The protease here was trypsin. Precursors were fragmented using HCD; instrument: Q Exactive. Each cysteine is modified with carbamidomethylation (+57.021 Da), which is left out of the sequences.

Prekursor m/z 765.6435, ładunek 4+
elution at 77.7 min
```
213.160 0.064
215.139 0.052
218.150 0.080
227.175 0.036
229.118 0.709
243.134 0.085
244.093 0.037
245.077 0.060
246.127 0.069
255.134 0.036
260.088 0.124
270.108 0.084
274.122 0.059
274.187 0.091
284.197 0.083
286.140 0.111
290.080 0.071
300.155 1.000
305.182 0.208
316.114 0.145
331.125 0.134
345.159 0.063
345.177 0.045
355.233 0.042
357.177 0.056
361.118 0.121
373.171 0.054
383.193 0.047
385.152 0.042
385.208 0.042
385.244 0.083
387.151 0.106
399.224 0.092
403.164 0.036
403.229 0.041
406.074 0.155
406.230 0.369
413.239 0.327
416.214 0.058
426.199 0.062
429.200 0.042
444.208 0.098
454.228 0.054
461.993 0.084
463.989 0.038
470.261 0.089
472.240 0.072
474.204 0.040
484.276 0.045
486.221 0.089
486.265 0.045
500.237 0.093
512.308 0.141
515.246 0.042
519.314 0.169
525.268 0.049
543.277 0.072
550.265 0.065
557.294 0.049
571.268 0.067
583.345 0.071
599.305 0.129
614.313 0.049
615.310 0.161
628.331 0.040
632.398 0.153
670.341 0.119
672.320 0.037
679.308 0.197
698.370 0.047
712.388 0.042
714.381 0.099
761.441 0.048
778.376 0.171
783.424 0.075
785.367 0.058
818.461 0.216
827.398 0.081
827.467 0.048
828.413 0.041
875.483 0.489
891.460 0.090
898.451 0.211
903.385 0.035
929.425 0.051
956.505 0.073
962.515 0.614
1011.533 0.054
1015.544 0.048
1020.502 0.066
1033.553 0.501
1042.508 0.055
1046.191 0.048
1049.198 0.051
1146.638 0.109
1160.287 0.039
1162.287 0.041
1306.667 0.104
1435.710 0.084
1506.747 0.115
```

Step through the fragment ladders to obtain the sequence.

Neutral mass 3058.545 Da (precursor m/z 765.6435, 4+).

y-ion ladder, read starting at the C-terminus, from H2O plus a proton (19.018):
y2 218.150: +199.132 = possibly A + K (order not shown)
y3 305.182: +87.032 = S
y4 406.230: +101.048 = T
y5 519.314: +113.084 = L/I
y6 632.398: +113.084 = L/I
y7 761.441: +129.043 = E
y8 818.461: +57.020 = G
y9 875.483: +57.022 = G
y10 962.515: +87.032 = S
y11 1033.553: +71.038 = A
y12 1146.638: +113.085 = L/I
y13 1306.667: +160.029 = C(+57.02)
y14 1435.710: +129.043 = E
y15 1506.747: +71.037 = A
From the final y ion to the full peptide (MH+): 1552.81 = residues left unassigned

The b ions, taken from the N-terminus, build up from a proton (1.007):
b2 229.118: +228.111 = possibly D + L/I, or E + V, or M + P (order not shown)
b3 300.155: +71.037 = A
b4 413.239: +113.084 = L/I
b5 512.308: +99.069 = V
b6 583.345: +71.037 = A
b7 698.370: +115.025 = D
b9 898.451: +200.081 = possibly A + E (order not shown)
b10 1011.533: +113.082 = L/I

Given the precursor mass, the b ion at 1011.533 and the y ion at 1506.747 break bonds that are 542.28 apart: residues left unassigned

Sequence with mass gaps: [228.111]ALVAD[200.081]L[542.28]AECLASGGELLTS[199.132]. Each L may be isoleucine.

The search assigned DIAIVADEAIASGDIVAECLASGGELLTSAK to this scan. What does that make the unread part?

DI weighs 228.111, for the gap of 228.111.
EA weighs 200.080, for the gap of 200.081.
ASGDIV weighs 542.270, for the gap of 542.28.
AK weighs 199.132, for the gap of 199.132.
Peptide mass: 3058.538 Da (calculated).

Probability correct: 0.99
Annotation: 218.150 y2 +AK, 305.182 y3 +S, 406.230 y4 +T, 519.314 y5 +L, 632.398 y6 +L, 761.441 y7 +E, 818.461 y8 +G, 875.483 y9 +G, 962.515 y10 +S, 1033.553 y11 +A, 1146.638 y12 +L, 1306.667 y13 +C, 1435.710 y14 +E, 1506.747 y15 +A, 229.118 b2 +DI, 300.155 b3 +A, 413.239 b4 +I, 512.308 b5 +V, 583.345 b6 +A, 698.370 b7 +D, 898.451 b9 +EA, 1011.533 b10 +I, 1015.544 y11-H2O, 385.244 a4, 213.160 IV internal, 215.139 LT internal, 227.175 LL internal, 243.134 EL internal, 244.093 GGE internal, 245.077 DE internal, 246.127 CL-CO internal, 260.088 SGD internal, 274.122 CL internal, 284.197 AIV internal, 286.140 VAD internal, 290.080 EC internal, 316.114 ADE internal, 331.125 ASGD internal, 345.159 CLA internal, 355.233 AIVA internal, 357.177 GGEL internal, 361.118 AEC internal, 373.171 SGDI internal, 385.152 ECL-H2O internal, 385.208 EAIA internal, 387.151 ADEA internal, 399.224 IVAD internal, 403.164 ECL internal, 429.200 DEAI internal, 474.204 AECL internal